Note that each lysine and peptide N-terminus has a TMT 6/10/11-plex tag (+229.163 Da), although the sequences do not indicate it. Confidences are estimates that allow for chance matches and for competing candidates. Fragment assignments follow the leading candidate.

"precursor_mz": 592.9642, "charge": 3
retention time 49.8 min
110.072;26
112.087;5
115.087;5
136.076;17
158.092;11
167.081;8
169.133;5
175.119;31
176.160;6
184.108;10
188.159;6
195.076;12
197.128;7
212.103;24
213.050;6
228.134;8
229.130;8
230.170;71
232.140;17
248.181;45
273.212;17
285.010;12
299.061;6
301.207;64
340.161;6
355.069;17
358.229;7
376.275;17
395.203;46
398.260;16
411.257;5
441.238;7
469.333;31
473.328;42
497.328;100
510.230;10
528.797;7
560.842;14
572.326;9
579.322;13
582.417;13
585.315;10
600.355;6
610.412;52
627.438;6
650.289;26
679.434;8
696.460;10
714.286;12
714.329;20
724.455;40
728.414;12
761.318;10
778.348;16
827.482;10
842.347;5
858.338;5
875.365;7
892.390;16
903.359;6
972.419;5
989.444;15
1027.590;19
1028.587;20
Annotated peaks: 175.12 [y1 +R], 232.14 [y2 +G], 395.20 [y3 +Y], 510.23 [y4 +D], 714.29 [y6 +GM(+15.99)], 842.35 [y7 +Q], 301.21 [b1 +A], 398.26 [b2 +P], 497.33 [b3 +V], 610.41 [b4 +L], 724.46 [b5 +N], 158.09 [y1-NH3], 650.29 [y6-CH4SO], 778.35 [y7-CH4SO], 892.39 [y8-CH4SO], 989.44 [y9-CH4SO], 273.21 [a1], 469.33 [a3], 582.42 [a4], 696.46 [a5], 169.13 [internal-PV-CO], 184.11 [internal-NP-CO], 197.13 [internal-PV], 212.10 [internal-NP], 228.13 [internal-LN], 340.16 [internal-PNQ], 112.09 [Imm-R-NH3], 136.08 [Imm-Y], 230.17 [cleaved tag]
Suggested sequence: APVLNPNQGM(+15.99)DYGR (very high, 99%)
Calculated monoisotopic mass: 1775.8828 Da
Precursor mass error: -6.7 ppm
Share of listed intensity explained: 62%
Precursor neutral mass: 1775.871 Da

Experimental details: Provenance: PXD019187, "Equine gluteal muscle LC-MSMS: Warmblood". This one is from Equus caballus. Sample conditions: strain: Warmblood; material: gluteus medius muscle; mixed groups: myofibrillar myopathy and control horses in one TMT10 set; extract: RIPA buffer protein extract, tryptic peptides. Proteins were subjected to digestion with trypsin. Data were collected on Q Exactive HF.